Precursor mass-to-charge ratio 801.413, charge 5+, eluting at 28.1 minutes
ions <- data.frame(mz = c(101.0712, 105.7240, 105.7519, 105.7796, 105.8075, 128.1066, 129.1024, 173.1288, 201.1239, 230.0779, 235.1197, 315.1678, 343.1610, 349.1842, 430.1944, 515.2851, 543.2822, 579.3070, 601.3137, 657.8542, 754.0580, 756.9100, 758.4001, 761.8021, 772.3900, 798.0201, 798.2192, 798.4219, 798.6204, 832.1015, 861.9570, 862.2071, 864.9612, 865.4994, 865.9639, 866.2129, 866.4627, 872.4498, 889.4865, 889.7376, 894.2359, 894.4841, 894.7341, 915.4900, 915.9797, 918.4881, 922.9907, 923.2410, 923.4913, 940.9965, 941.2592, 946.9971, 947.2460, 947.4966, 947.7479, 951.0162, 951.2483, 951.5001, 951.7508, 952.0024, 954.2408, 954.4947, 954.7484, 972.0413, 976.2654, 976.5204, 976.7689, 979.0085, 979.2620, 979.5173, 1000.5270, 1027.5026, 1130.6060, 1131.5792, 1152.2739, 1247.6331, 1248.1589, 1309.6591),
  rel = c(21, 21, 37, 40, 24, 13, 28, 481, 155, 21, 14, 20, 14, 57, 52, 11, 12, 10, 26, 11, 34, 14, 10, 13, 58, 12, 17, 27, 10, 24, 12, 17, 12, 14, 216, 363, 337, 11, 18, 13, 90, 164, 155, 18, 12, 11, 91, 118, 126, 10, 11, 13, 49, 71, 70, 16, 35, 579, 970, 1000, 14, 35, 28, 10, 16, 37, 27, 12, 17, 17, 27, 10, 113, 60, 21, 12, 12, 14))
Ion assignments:
* 349.1842 = y3 +SSR
* 579.3070 = y10++
* 756.9100 = y13++ +ELL
* 1000.5270 = y18++
* 754.0580 = y20+++ +PY
* 1247.6331 = y22++ +PH
* 832.1015 = y22+++
* 951.5001 = y25+++ +VMK
* 201.1239 = b2 +TV
* 315.1678 = b3 +N
* 430.1944 = b4 +D
* 543.2822 = b5 +I
* 872.4498 = b15++
* 173.1288 = a2
* 515.2851 = a5
* 343.1610 = NDI internal
Top candidate: TVNDIPERPEVMKPHPYGLTTDELLHISRVTDSSR
Reliability: probable, 90%
Elemental formula: C173H280N50O57S
Calculated mass: 4002.0269 Da
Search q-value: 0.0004
Protein match: Type 2 DNA topoisomerase 6 subunit B (top6B, Q6LYK2)
Residues: 224-258
Taxon: Methanococcus maripaludis
Order taken from the database: T1-V2, P6-E10, V11-K13, P14-H15, P16-Y17, G18-D22, E23-L25, H26-D32, S33-R35

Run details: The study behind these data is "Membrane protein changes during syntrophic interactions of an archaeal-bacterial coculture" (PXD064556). Organisms in this study: Nitratidesulfovibrio vulgaris str. Hildenborough and Methanococcus maripaludis S2. Recorded for this sample: treatment: monoculture; material: whole cells; medium: CCMA medium, anaerobic, 37 °C; time: stationary phase. Digestion: trypsin. Which instrument and fragmentation? Orbitrap Exploris 480 and HCD.